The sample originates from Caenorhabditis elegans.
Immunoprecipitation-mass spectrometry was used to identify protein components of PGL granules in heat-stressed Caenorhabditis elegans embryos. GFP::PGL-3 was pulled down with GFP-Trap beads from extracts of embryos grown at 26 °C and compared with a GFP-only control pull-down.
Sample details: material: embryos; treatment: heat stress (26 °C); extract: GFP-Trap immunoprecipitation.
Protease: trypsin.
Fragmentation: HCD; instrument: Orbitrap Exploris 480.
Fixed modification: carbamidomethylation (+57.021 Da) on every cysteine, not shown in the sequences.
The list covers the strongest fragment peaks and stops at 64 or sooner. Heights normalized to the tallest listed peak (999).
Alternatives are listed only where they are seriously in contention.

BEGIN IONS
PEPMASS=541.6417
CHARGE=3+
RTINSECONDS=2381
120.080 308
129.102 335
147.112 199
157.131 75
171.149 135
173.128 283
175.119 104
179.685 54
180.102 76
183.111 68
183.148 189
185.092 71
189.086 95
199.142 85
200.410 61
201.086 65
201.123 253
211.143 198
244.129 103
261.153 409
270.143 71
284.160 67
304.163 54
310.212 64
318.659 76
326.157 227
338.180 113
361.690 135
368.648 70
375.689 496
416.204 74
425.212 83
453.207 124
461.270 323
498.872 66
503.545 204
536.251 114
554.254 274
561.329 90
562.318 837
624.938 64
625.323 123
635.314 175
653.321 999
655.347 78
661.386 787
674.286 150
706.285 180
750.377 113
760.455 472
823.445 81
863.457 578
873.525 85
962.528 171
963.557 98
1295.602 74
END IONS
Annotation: 653.321 b6 | 562.318 y5 | 661.386 y6 | 863.457 b8 | 375.689 b7(2+) | 760.455 y7 | 261.153 y2 | 129.102 y1-H2O | 461.270 y4 | 173.128 a2 | 554.254 b5 | 201.123 b2 | 147.112 y1 | 211.143 int(PL) | 183.148 int(PL-CO) | 635.314 b6-H2O | 962.528 b9 | 171.149 int(VV-CO) | 453.207 int(HSEV) | 338.180 b3 | 750.377 b7 | 244.129 y2-NH3 | 189.086 int(TS) | 199.142 int(VV) | 425.212 b4 | 183.111 b2-H2O | 310.212 int(VPL)
Call: SLHSEVPLVVTSINK
Assignment confidence: near certain, 99%
Theoretical neutral mass: 1621.9039 Da
Error: -0.4 ppm
Protein: MMS19 nucleotide excision repair protein (mms-19, O76384)
Residues: 882-896
Protein's organism: Caenorhabditis elegans
Measured neutral mass: 1621.903 Da
Order taken from the database: S1-L2, S12-I13